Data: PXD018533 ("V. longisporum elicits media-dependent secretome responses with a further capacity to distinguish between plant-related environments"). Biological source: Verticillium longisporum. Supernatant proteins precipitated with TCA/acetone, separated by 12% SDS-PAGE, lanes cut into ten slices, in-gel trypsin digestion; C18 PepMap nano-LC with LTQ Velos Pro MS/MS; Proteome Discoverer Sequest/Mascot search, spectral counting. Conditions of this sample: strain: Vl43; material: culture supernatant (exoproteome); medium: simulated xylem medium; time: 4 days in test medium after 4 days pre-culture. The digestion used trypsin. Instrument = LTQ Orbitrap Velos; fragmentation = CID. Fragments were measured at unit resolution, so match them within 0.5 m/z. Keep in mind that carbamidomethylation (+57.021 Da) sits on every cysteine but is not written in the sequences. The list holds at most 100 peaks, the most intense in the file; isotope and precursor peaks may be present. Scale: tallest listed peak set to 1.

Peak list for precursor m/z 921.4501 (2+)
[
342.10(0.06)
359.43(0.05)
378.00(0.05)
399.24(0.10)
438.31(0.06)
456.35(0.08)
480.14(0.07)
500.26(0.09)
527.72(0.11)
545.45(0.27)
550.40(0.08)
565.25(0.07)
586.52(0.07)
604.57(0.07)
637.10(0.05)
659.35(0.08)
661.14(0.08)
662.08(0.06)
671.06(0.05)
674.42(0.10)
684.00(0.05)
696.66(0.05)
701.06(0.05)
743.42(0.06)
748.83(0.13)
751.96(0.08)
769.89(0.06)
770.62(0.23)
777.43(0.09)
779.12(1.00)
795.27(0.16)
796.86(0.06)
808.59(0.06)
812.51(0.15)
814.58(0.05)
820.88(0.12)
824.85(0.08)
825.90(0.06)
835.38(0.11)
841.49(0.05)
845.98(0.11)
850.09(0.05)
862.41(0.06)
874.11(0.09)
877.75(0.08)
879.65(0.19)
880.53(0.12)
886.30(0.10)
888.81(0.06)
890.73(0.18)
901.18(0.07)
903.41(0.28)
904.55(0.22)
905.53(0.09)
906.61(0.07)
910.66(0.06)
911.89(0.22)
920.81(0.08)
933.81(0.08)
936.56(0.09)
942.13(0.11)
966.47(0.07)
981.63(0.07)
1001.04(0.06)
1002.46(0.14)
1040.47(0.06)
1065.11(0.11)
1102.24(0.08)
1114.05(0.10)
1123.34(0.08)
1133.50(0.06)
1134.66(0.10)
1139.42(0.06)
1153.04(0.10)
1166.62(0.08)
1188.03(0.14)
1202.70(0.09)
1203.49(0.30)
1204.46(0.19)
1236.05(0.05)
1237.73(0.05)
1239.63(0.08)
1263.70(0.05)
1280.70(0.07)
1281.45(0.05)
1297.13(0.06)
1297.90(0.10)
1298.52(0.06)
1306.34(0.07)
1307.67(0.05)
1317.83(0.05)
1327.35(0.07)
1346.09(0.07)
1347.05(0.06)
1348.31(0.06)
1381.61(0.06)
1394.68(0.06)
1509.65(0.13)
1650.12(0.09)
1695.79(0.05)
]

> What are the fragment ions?
545.45 = y4 | 659.35 = y5 | 779.12 = y13^2 | 835.38 = y14^2 | 841.49 = b8 | 886.30 = y7 | 1166.62 = b11-17 | 1203.49 = y10 | 1204.46 = y10 13C | 1280.70 = b12-17 | 1297.90 = b12 | 1394.68 = b13 | 1509.65 = b14 | 1695.79 = b15

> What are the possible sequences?
GDIPLE(me)TTDLNNPDWK
Conf.: strong

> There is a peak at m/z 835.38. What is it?
That peak, m/z 835.38, is y14^2: the last 14 residues (IPLETTDLNNPDWK), charge 2+.

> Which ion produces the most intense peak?
The ion at m/z 779.12 is y13^2, corresponding to the last 13 residues (PLETTDLNNPDWK), charge 2+.

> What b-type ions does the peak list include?
b8, b12, b13, b14 and b15.